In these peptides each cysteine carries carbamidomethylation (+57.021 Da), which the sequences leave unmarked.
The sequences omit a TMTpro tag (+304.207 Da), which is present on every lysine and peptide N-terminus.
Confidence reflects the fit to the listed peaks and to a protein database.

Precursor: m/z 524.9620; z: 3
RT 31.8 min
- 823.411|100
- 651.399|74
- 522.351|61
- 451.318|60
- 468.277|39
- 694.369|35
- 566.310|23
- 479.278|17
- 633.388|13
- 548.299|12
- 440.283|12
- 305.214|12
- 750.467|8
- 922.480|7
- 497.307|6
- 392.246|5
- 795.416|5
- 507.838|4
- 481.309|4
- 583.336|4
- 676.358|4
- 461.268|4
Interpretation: SSSQEVEAK (99%)
Formula: C54[13C]14H115N13[15N]4O24
Precursor error: -0.7 ppm
Share of listed intensity explained: 74%
Bond coverage: 7 of 8
Source protein: WD repeat-containing protein 75 (WDR75, Q8IWA0)
Measured neutral mass: 1571.864 Da
Identified fragments:
- 451.318: y1
- 651.399: y3
- 750.467: y4
- 392.246: b1
- 479.278: b2
- 566.310: b3
- 694.369: b4
- 823.411: b5
- 922.480: b6
- 633.388: y3-H2O
- 461.268: b2-H2O
- 548.299: b3-H2O
- 676.358: b4-H2O
- 795.416: a5
- 305.214: intact tag

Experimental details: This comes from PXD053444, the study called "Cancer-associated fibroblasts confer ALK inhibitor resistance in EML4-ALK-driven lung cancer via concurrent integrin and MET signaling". The biological material was derived from Homo sapiens. Recorded for this sample: run type: fraction series; extract: whole proteome (no phospho-enrichment); tmt channels: vehicle (DMSO) or ALK inhibitor (AL1), monoculture or coculture with fibroblasts, 4 replicates each; fraction: 08. The protease used was trypsin. MS instrument: Q Exactive.